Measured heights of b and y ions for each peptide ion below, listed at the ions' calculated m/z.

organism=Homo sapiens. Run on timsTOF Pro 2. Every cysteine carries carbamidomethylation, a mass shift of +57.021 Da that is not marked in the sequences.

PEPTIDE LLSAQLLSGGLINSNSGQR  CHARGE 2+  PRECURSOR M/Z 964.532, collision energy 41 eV
447.231 35 y4
513.303 86 b5
561.274 84 y5
626.387 70 b6
648.306 40 y6
739.471 54 b7
762.349 92 y7
826.503 67 b8
875.433 48 y8
883.525 100 b9
1053.630 100 b11
1102.560 44 y11
1166.714 89 b12
1189.592 38 y12
1302.676 63 y13
1367.789 16 b14
1415.760 44 y14

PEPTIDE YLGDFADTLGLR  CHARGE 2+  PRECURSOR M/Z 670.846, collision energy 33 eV
277.155 100 b2
334.176 96 b3
449.203 58 b4
458.309 60 y4
559.356 67 y5
667.309 60 b6
674.383 18 y6
745.420 67 y7
892.489 55 y8
1007.516 47 y9
1064.537 75 y10
1177.621 45 y11

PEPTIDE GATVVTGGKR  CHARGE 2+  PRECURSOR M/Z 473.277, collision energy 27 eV
230.114 22 b3
329.182 28 b4
360.235 26 y3
417.257 29 y4
428.250 15 b5
518.305 93 y5
529.298 16 b6
586.320 24 b7
617.373 100 y6
716.441 30 y7
771.436 20 b9
817.489 15 y8
888.526 15 y9

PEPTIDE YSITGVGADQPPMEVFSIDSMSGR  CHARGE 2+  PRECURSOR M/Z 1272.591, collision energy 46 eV
621.324 51 b6
652.272 100 y6
749.383 76 b8
852.388 20 y8
864.410 25 b9
992.468 23 b10
999.456 24 y9
1089.521 19 b11
1098.525 20 y10
1552.713 50 y14

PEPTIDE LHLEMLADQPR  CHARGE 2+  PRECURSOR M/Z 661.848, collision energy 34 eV
251.150 22 b2
272.172 33 y2
364.234 50 b3
400.230 39 y3
493.277 64 b4
515.257 40 y4
586.294 65 y5
624.317 52 b5
699.378 16 y6
737.401 39 b6
830.419 37 y7
923.466 19 b8
959.461 100 y8
1072.546 50 y9
1148.577 20 b10
1209.604 10 y10